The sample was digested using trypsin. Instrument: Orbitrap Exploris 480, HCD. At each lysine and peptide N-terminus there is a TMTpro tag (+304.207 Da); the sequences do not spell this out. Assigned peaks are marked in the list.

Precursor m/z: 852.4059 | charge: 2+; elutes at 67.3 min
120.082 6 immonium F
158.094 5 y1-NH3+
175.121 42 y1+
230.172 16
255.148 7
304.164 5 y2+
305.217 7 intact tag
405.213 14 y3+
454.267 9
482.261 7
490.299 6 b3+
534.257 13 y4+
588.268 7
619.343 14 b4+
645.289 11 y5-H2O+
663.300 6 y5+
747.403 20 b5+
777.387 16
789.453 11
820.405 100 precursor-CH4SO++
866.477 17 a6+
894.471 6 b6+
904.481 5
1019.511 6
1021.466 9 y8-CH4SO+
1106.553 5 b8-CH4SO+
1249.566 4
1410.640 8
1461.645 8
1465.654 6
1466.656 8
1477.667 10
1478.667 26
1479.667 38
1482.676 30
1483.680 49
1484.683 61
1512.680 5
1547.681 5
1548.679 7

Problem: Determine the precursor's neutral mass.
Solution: 1702.797 Da. Working: subtract the proton mass 1.00728 from the m/z, then multiply by 2.

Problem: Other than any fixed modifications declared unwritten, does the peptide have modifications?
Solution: Yes. On the peptide: oxidation on M7.

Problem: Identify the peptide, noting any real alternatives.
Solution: GGAEQFM(+15.99)EETER (99%)

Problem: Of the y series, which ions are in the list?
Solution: y1, y2, y3, y4 and y5.

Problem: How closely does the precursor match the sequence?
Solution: Using the theoretical m/z of 852.3969, one obtains an error of +10.5 ppm.

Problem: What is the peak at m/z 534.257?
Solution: m/z: 534.257 | Ion: y4+ | Description: the last 4 residues (ETER), charge 1+